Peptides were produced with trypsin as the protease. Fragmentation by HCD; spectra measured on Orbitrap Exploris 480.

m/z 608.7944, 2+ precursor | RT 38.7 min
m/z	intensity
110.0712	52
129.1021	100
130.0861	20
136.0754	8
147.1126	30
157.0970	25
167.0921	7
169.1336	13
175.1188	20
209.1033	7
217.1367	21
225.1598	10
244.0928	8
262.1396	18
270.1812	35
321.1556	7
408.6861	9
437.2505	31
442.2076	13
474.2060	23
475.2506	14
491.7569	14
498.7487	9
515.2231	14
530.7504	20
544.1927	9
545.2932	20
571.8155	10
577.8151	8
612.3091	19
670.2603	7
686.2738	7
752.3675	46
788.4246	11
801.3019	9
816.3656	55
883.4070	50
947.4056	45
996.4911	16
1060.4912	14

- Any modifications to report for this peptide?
  Yes, the peptide has oxidation on M6.

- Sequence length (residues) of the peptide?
  11 residues in total.

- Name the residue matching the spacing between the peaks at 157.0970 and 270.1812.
  Peak-to-peak difference 113.0842; matches leucine or isoleucine (L/I), residue mass 113.0841.

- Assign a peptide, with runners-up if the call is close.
  GVIMGM(+15.99)HNVDK - 99%

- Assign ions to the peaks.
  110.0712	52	H immonium
129.1021	100	a2
130.0861	20	y1-NH3
136.0754	8	unknown
147.1126	30	y1
157.0970	25	b2
167.0921	7	unknown
169.1336	13	unknown
175.1188	20	unknown
209.1033	7	unknown
217.1367	21	unknown
225.1598	10	unknown
244.0928	8	unknown
262.1396	18	y2
270.1812	35	b3
321.1556	7	unknown
408.6861	9	y7++
437.2505	31	unknown
442.2076	13	y8-CH4SO++
474.2060	23	y8++
475.2506	14	y4
491.7569	14	unknown
498.7487	9	y9-CH4SO++
515.2231	14	unknown
530.7504	20	y9++
544.1927	9	unknown
545.2932	20	unknown
571.8155	10	unknown
577.8151	8	unknown
612.3091	19	y5
670.2603	7	unknown
686.2738	7	unknown
752.3675	46	y7-CH4SO
788.4246	11	unknown
801.3019	9	unknown
816.3656	55	y7
883.4070	50	y8-CH4SO
947.4056	45	y8
996.4911	16	y9-CH4SO
1060.4912	14	y9

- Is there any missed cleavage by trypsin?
  Missed sites: 0.

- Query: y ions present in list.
  y1, y2, y4, y5, y7, y8 and y9.

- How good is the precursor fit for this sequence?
  Taking 608.7943 as the calculated m/z, the error equals +0.2 ppm.